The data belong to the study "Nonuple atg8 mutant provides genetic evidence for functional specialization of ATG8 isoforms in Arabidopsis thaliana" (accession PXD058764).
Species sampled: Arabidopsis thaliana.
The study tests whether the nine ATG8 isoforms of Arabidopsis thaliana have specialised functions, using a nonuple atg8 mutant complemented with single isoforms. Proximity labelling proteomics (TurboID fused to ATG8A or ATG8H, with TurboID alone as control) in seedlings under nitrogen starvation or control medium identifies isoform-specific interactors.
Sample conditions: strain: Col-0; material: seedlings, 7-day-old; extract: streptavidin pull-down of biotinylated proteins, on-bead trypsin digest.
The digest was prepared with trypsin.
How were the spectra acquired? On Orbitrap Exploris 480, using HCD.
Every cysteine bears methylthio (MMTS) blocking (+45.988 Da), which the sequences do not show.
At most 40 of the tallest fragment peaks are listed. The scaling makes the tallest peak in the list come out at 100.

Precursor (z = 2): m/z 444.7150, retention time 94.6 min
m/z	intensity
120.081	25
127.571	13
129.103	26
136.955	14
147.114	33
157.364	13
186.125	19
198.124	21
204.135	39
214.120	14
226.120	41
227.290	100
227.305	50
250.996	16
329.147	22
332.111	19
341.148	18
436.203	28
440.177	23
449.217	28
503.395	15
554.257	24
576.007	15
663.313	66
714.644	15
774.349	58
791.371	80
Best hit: PQDVNMGK
Confidence: 99%
Other candidates: none
Mods: none; Theoretical neutral mass: 887.4171 Da; Precursor mass error: -1.9 ppm; Share of listed intensity explained: 62%; Cleavages seen: 7 of 7; Observed mass: 887.415 Da; Cleavage: one end was not made by the enzyme
Assignments: {"y1-H2O": 129.10, "y1": 147.11, "y2-H2O": 186.13, "a2": 198.12, "y2": 204.14, "int VN": 214.12, "b2": 226.12, "int DVN": 329.15, "b3": 341.15, "parent-NH3++": 436.20, "y4": 449.22, "b5": 554.26, "y6": 663.31, "y7-NH3": 774.35, "y7": 791.37}